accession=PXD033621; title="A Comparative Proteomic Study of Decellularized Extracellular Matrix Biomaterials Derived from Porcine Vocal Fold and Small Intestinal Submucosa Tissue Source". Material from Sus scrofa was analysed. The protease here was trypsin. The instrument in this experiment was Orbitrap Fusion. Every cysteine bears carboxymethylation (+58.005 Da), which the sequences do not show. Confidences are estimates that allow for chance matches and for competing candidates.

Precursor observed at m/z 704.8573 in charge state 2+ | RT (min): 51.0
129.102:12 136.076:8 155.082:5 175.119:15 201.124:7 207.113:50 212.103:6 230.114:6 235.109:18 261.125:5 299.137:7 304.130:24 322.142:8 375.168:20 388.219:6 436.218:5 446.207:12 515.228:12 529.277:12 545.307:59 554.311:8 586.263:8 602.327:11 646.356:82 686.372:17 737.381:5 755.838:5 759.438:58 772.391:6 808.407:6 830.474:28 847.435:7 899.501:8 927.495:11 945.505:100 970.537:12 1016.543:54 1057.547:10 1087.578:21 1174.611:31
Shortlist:
1. SFSAAS[Formyl]AITPSVSR (good)
PTMs: formylation on S6; Intensity explained: 77%; Bond coverage: 9 of 13; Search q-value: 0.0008; Neutral mass: 1407.700 Da; Order not shown by the fragments: S1-F2, P10-S13
Annotation: 175.12 = y1 | 545.31 = y5 | 646.36 = y6 | 759.44 = y7 | 830.47 = y8 | 945.51 = y9 | 1016.54 = y10 | 1087.58 = y11 | 1174.61 = y12 | 235.11 = b2 | 322.14 = b3 | 927.50 = y9-H2O | 304.13 = b3-H2O | 375.17 = b4-H2O | 446.21 = b5-H2O | 207.11 = a2 | 212.10 = int. SAA-H2O | 230.11 = int. SAA